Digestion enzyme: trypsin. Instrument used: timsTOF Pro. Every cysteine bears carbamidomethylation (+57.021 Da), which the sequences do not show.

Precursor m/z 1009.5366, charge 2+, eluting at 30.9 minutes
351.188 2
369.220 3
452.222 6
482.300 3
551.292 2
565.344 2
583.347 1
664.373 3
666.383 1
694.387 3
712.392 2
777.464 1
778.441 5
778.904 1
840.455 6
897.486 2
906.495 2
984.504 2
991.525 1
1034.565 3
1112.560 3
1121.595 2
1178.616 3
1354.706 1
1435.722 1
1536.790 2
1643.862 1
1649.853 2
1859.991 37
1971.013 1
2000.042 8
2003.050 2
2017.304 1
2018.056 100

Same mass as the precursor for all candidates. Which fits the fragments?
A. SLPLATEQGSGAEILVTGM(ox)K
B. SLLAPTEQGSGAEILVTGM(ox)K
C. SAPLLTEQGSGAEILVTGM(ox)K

Answer C: SAPLLTEQGSGAEILVTGM(ox)K. Number of matched b and y ions: 16 for A, 16 for B and 19 for C.

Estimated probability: 0.99
What each peak is:
* 452.222 = y4
* 551.292 = y5
* 664.373 = y6
* 777.464 = y7
* 906.495 = y8
* 1034.565 = y10
* 1121.595 = y11
* 1178.616 = y12
* 1435.722 = y14
* 1536.790 = y15
* 1649.853 = y16
* 1859.991 = y18
* 369.220 = b4
* 482.300 = b5
* 583.347 = b6
* 712.392 = b7
* 840.455 = b8
* 897.486 = b9
* 984.504 = b10
* 1112.560 = b12
* 1354.706 = b14
* 565.344 = b6-H2O
* 694.387 = b7-H2O
* 2018.056 = prec